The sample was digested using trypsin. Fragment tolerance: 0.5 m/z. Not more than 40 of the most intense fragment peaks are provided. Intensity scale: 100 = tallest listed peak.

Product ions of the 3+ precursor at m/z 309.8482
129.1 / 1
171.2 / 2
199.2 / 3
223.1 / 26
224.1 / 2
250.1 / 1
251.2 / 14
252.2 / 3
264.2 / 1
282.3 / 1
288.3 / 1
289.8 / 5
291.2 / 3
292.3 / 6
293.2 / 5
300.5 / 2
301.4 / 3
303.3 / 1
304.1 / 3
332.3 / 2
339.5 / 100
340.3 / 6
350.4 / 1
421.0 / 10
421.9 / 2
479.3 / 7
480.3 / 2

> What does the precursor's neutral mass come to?
It is 926.523 Da, since (m/z − 1.00728) × 3 gives that value.

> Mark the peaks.
479.3  y4
339.5  y6^2
421.0  y7^2
251.2  b2
223.1  a2
304.1  parent-H2O^3
480.3  y4 13C

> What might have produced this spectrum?
SYVVFGKK
Confidence in the match: 99%